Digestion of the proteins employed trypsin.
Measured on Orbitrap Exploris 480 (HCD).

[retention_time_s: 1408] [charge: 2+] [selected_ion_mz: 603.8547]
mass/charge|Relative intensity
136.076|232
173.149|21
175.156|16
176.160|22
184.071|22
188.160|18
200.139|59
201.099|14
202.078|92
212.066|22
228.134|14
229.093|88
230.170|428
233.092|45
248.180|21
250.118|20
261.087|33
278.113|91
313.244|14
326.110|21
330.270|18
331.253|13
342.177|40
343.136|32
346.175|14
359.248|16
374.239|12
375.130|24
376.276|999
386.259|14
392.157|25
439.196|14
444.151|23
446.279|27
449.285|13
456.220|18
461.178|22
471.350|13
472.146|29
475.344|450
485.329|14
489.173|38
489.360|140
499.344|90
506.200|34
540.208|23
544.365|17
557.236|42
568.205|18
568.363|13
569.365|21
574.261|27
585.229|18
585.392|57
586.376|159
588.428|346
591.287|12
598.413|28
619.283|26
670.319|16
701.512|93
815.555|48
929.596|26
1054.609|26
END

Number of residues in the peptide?
It has 8 residues.

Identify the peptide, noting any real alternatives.
YNNNLIVK(tmt)
Assignment confidence: 0.99
Other contenders: none in contention

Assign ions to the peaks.
immonium Y (136.076) | internal NL-CO (200.139) | internal NN-CO (201.099) | internal NL (228.134) | internal NN (229.093) | cleaved tag (230.170) | a2 (250.118) | b2-NH3 (261.087) | b2 (278.113) | internal NNL (342.177) | internal NNN (343.136) | y1-NH3 (359.248) | b3-NH3 (375.130) | y1 (376.276) | b3 (392.157) | internal NNNL (456.220) | y2 (475.344) | b4-NH3 (489.173) | b4 (506.200) | y3 (588.428) | a5 (591.287) | b5 (619.283) | y4 (701.512) | y5 (815.555) | y6 (929.596)